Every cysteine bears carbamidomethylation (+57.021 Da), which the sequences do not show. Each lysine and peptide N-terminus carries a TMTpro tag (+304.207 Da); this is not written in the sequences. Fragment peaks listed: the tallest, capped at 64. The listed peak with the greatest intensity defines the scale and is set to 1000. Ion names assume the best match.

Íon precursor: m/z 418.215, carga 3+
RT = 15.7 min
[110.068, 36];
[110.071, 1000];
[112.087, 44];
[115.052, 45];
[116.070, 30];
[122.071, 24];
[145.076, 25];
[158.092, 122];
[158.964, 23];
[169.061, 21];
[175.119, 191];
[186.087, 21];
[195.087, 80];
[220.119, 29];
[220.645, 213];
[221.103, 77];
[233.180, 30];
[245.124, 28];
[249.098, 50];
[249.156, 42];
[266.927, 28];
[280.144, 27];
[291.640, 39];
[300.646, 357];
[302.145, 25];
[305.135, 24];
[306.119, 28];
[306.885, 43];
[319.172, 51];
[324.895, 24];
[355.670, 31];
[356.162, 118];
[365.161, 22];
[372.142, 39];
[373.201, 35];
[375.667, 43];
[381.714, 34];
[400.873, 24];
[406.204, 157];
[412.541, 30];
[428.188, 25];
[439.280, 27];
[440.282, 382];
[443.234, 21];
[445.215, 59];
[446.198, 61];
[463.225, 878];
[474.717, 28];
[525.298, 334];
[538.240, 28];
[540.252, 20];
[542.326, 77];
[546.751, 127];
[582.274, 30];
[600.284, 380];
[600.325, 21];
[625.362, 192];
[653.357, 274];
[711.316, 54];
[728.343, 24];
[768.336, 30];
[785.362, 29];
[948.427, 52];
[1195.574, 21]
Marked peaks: y1 at 175.12, y3 at 319.17, y4 at 406.20, y5 at 463.23, y6 at 600.28, y6++ at 300.65, y7 at 728.34, y8 at 785.36, b2 at 525.30, b3 at 653.36, y1-NH3 at 158.09, y2-NH3 at 245.12, y3-NH3 at 302.15, y5-H2O at 445.22, y5-NH3 at 446.20, y6-H2O at 582.27, y6-H2O++ at 291.64, y7-NH3 at 711.32, y7-H2O++ at 355.67, y7-NH3++ at 356.16, y8-NH3 at 768.34, a1 at 440.28, a3 at 625.36, prec-NH3+++ at 412.54, int GQ at 186.09, int HG at 195.09, H immonium at 110.07, R-NH3 immonium at 112.09
Sequence: YGQHGSGSR
Confidence: near certain
Modified residues: only the fixed ones | Molecular formula: C46[13C]7H82N16[15N]2O17 | Monoisotopic mass: 1251.6281 Da | Matched intensity: 77% | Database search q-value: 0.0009 | Species: Homo sapiens | Measured neutral mass: 1251.623 Da

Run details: The biological source of the sample is Homo sapiens. Protein cleavage by trypsin. Fragmentation by HCD; spectra measured on Orbitrap Exploris 480.